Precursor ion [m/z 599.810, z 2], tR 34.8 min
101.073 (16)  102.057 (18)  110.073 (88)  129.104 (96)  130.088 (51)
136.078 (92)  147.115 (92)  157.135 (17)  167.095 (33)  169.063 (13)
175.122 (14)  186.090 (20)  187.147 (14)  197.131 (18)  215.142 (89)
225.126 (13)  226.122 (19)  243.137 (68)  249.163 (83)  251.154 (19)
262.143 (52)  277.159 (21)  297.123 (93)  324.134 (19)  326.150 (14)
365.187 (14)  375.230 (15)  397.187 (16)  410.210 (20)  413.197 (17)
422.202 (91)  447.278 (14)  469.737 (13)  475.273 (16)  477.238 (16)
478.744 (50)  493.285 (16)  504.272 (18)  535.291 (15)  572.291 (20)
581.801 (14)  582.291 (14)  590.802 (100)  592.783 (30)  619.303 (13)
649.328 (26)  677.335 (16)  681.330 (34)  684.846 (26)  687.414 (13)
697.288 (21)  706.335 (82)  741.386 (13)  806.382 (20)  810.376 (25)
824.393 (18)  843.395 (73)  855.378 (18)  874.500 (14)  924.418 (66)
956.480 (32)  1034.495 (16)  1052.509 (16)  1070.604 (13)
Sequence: ELLHSDELDK - very strong
Modified residues: none | Molecular formula: C51H83N13O20 | Calculated monoisotopic mass: 1197.5877 Da | Matched intensity: 57% | Cleavages seen: 9 of 9 | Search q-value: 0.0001 | From protein: Tryptophan--tRNA ligase (trpS, A0A7Z8CYC0) | Neutral mass: 1197.605 Da | Order not fixed by the main ion series: none
Fragment assignments: a1 102.057, Imm-H 110.073, y1-H2O 129.104, y1-NH3 130.088, y1 147.115, a2 215.142, b2-H2O 225.126, b2 243.137, LH internal 251.154, y2 262.143, y3 375.230, y7-H2O^2 413.197, y7^2 422.202, y8-H2O^2 469.737, b4-H2O 475.273, y8^2 478.744, b4 493.285, y4 504.272, y9^2 535.291, prec-H2O^2 590.802, y5 619.303, b6-H2O 677.335, y6 706.335, b7-H2O 806.382, b7 824.393, y7 843.395, y8 956.480, b9-H2O 1034.495, b9 1052.509

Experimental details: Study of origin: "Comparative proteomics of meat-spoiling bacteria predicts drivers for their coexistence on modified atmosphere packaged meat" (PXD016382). Digestion of the proteins employed trypsin. The peptide ions were fragmented by HCD; the mass spectrometer was Q Exactive HF-X.